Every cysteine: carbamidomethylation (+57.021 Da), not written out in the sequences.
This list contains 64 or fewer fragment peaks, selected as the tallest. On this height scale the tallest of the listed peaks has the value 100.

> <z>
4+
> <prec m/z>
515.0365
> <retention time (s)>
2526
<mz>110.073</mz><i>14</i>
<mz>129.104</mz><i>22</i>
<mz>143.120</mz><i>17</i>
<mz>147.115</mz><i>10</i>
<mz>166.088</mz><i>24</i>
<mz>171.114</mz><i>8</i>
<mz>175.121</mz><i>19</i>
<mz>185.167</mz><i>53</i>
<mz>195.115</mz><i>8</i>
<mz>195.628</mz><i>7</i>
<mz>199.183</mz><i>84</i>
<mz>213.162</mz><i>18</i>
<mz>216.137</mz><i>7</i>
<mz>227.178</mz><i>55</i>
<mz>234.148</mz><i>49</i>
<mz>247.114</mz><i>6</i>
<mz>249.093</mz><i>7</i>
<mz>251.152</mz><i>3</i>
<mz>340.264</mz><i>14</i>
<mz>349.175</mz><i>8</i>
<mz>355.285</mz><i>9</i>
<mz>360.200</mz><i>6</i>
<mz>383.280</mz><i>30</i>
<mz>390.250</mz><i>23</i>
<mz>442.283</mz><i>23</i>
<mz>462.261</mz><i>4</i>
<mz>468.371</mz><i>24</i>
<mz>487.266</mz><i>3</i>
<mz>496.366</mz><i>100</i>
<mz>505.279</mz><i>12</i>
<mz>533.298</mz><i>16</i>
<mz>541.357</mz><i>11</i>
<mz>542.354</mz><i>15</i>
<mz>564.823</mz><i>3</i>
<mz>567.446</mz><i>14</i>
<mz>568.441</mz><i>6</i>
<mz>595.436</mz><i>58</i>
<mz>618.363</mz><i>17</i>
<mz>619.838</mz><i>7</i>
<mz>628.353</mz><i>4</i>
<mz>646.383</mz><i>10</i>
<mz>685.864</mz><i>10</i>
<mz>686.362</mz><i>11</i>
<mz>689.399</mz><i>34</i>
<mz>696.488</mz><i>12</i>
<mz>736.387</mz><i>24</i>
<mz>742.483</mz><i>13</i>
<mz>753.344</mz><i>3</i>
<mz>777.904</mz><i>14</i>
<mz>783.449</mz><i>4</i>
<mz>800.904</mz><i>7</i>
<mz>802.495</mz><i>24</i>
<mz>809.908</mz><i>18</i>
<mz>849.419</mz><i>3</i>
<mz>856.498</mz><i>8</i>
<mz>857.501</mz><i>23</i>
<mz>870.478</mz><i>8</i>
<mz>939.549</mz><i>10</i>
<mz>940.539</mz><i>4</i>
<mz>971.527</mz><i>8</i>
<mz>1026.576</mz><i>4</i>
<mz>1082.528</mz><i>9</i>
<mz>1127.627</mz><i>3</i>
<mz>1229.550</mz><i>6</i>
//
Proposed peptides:
#1 RLLLVM(+15.99)TDQTSHLALDSK, 98%
Modified residues: oxidation on M6
Elemental formula: C88H153N25O29S
Error: +8.8 ppm
Bond coverage: 12 of 17
Source protein: Integrin beta-8 (ITGB8, P26012)
Location: 278-295
Neutral mass: 2056.117 Da
Assignments:
110.073	imm. H
129.104	y1-H2O
147.115	y1
166.088	y3-H2O 2+
216.137	y2-H2O
234.148	y2
340.264	int(LLL)
349.175	y3
355.285	a3
360.200	int(LVM(+15.99))
383.280	b3
462.261	y4
468.371	a4
496.366	b4
533.298	y5
595.436	b5
646.383	y6
783.449	y7
870.478	y8
940.539	b8-H2O
971.527	y9

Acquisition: Species sampled: Homo sapiens. The peptides result from digestion with trypsin. Fragmentation by HCD.